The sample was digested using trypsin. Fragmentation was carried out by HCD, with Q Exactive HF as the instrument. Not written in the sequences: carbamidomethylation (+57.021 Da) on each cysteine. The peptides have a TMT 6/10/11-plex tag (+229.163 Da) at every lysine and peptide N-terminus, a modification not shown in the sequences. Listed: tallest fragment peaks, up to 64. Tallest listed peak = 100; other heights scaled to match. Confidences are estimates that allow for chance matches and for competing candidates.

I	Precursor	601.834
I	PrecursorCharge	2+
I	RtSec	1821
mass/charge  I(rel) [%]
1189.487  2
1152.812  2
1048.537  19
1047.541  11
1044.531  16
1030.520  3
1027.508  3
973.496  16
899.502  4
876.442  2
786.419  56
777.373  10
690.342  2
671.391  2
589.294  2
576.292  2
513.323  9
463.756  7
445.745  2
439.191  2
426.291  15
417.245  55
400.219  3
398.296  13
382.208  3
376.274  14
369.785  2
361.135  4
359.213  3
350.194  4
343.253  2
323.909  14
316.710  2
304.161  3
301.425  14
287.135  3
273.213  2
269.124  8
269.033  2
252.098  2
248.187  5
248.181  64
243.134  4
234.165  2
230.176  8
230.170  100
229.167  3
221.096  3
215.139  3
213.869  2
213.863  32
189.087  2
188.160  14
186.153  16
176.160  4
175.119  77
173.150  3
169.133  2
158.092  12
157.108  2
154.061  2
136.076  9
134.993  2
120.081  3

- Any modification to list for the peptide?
  No, there is none to report.

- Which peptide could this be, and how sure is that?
  PVSTGDLER (99%)

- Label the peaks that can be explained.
  230.170 tag ion; 175.119 y1; 786.419 b6; 417.245 y3; 426.291 b2; 398.296 a2; 158.092 y1-NH3; 777.373 y7; 513.323 b3; 361.135 internal STGD; 899.502 b7; 304.161 y2; 400.219 y3-NH3; 287.135 y2-NH3; 589.294 y5; 876.442 y8; 157.108 y1-H2O; 671.391 b5; 690.342 y6

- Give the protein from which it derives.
  Dapper homolog 2 (Dact2, Q7TN08), residues 205 to 213.

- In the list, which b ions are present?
  b2, b3, b5, b6 and b7.

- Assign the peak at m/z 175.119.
  The peak at m/z 175.119 is y1: the last residue (R), charge 1+.